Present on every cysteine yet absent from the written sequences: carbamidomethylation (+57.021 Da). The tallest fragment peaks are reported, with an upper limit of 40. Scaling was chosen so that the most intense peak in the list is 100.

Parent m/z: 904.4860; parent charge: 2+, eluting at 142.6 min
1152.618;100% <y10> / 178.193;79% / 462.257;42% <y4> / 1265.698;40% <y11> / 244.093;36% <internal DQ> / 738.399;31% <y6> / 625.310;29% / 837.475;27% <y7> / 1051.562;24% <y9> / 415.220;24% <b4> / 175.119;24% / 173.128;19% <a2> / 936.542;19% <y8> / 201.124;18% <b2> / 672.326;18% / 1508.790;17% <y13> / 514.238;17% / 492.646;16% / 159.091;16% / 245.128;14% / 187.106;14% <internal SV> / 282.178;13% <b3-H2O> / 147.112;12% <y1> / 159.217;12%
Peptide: ISVDQITDVVLYSLDK
Confidence: high
PTMs: none
Chemical formula: C81H134N18O28
Calculated monoisotopic mass: 1806.9615 Da
Precursor mass error: -2.2 ppm
Bond coverage: 11 of 15
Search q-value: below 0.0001
Protein: Arrestin-C (ARR3, P36575)
Residues: 230-245
Taxon: Homo sapiens
Observed mass: 1806.957 Da

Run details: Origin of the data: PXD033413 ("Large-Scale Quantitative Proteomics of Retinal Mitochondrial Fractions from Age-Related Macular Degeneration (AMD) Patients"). Species sampled: Homo sapiens. Experimental condition: material: retinal pigment epithelium, organelle-enriched fraction; clinical group: early AMD (Minnesota Grading System stage 2). The protease used was trypsin. Data were collected on Orbitrap Fusion Lumos.